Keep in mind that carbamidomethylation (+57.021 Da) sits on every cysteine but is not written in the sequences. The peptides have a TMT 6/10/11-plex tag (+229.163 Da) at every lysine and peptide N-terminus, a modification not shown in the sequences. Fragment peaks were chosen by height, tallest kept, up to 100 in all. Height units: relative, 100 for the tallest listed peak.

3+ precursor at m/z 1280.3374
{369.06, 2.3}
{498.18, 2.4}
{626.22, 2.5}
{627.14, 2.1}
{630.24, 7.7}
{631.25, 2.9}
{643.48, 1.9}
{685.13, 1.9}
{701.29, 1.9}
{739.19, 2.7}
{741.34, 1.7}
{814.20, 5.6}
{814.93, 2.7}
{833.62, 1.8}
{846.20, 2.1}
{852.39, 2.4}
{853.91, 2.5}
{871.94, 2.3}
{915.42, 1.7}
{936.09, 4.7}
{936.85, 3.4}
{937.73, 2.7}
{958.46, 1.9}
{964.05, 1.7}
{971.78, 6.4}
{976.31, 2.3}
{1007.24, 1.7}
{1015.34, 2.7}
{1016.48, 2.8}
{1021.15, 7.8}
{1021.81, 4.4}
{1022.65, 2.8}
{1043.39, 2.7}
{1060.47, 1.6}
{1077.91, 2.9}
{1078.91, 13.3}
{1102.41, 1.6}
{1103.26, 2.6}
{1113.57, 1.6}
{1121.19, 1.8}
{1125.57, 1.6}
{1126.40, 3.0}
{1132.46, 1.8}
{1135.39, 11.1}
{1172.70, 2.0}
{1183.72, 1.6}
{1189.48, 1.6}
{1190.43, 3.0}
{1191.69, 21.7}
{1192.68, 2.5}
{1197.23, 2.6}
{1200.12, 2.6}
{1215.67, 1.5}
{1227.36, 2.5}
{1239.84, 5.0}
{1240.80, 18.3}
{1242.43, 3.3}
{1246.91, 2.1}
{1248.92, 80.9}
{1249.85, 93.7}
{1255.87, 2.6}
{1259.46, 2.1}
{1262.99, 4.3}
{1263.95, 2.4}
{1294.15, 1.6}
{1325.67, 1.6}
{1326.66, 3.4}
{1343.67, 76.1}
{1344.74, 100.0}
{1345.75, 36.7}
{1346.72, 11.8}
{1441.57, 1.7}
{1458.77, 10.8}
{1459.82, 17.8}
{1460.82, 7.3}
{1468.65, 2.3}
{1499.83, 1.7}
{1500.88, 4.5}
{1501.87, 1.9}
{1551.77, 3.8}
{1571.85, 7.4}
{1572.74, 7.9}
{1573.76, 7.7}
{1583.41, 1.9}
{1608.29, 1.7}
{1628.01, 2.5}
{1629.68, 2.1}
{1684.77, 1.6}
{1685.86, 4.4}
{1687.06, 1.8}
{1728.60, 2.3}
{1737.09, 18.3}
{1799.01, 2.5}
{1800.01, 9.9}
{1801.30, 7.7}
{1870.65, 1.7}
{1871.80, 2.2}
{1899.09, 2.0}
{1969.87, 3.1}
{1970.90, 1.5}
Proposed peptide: REDAITQQNTIQNEAVNLLDPGSSYLLQEPPR (almost certain)
PTMs: only the fixed ones
Matched intensity: 29%
Backbone bonds with an ion: 12 of 31
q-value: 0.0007
From protein: PRKC apoptosis WT1 regulator protein (PAWR, Q96IZ0)
Location: 189-220
Taxon: Homo sapiens
Precursor neutral mass: 3837.990 Da
Stretches of unproven order: R1-D3, A4-Q7, Q8-T10, I11-Q12, N13-E14, A15-V16, N17-L18, P21-Y25, Q28-E29, P30-R32
Peak annotations: 1248.92 (b20++), 1343.67 (y12), 1458.77 (y13), 1572.74 (y14 13C), 1021.15 (b16++), 630.24 (b3), 1571.85 (y14), 936.09 (b14++), 1326.66 (y12-NH3), 631.25 (b3 13C), 1043.39 (b7), 626.22 (y5), 1227.36 (y22++), 1799.01 (y16), 1628.01 (b12), 852.39 (y7), 369.06 (y3)

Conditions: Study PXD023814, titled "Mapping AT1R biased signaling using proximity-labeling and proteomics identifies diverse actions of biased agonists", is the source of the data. Sample origin: Homo sapiens. Sample conditions: material: cells (streptavidin-enriched proximity-labeled proteins); genotype: doxycycline-inducible AT1R-APEX overexpression; extract: biotin-streptavidin enrichment; method: TMT multiplexed labeling, Orbitrap. The proteins were cleaved with trypsin. Fragmented using CID. Fragment m/z values are accurate only to about 0.5.